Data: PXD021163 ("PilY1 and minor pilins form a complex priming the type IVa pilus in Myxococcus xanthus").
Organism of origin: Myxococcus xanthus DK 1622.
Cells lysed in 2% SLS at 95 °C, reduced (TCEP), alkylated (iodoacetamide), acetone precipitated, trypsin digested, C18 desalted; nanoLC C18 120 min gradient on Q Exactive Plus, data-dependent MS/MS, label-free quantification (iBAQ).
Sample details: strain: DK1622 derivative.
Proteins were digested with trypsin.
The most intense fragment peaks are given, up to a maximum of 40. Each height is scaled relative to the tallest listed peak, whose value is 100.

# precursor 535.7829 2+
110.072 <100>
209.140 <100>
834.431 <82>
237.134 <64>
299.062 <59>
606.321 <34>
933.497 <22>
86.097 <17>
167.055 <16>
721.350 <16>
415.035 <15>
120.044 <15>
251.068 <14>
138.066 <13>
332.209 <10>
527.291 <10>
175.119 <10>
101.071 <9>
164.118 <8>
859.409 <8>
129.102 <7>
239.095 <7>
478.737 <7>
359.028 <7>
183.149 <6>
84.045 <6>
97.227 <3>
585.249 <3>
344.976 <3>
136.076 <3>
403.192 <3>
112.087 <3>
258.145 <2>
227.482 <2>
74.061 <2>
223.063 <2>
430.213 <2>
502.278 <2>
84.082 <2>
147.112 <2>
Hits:
* HVLDSVGTSR, 99%
PTMs: none
Precursor error: -0.3 ppm
Matched intensity: 67%
Protein match: Lipoprotein (MXAN_1162, Q1DD51)
Residues: 123-132
Taxon: Myxococcus xanthus
Precursor neutral mass: 1069.551 Da
Order taken from the database: S5-S9
Ions assigned: imm T at 74.061, imm L/I at 86.097, imm H at 110.072, imm R-NH3 at 112.087, y1 at 175.119, a2 at 209.140, b2 at 237.134, int. VGT at 258.145, b3-H2O at 332.209, y4-NH3 at 403.192, y6 at 606.321, y7 at 721.350, y8 at 834.431, y9 at 933.497